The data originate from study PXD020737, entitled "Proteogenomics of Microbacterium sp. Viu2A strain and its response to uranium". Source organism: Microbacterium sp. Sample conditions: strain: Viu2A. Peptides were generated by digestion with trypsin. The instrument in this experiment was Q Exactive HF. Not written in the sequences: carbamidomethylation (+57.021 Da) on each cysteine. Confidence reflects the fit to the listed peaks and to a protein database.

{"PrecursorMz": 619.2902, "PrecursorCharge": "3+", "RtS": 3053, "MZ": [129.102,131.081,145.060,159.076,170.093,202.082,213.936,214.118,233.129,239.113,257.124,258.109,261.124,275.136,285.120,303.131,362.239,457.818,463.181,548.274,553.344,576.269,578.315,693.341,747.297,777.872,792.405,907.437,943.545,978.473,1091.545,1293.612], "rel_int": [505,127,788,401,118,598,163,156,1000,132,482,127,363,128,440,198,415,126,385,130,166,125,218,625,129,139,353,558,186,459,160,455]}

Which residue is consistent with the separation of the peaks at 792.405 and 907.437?
The gap comes to 115.032. The residue that fits is aspartate (D), residue mass 115.027.

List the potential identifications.
  SGGTPYSDLADVDTDKSK | very high

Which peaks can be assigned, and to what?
[(129.102, "y1-18"), (131.081, "GT-28 internal"), (145.060, "b2"), (159.076, "GT internal"), (202.082, "b3"), (233.129, "PY-28 internal"), (261.124, "PY internal"), (275.136, "a4"), (285.120, "b4-18"), (303.131, "b4"), (362.239, "y3"), (463.181, "PYSD internal"), (576.269, "PYSDL internal"), (578.315, "y5"), (693.341, "y6"), (747.297, "b8-18"), (792.405, "y7"), (907.437, "y8"), (978.473, "y9"), (1091.545, "y10"), (1293.612, "y12")]

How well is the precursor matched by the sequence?
Theoretical m/z = 619.2900, thus error = +0.2 ppm.

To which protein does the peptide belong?
Methionine ABC transporter substrate-binding protein (F6W70_14885, A0AAD3X1U2, Microbacterium maritypicum), residues 168 to 185; the same sequence is also encoded elsewhere (other genes: 1).

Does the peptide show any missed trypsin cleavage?
Missed cleavages: 1; C-terminal to K16.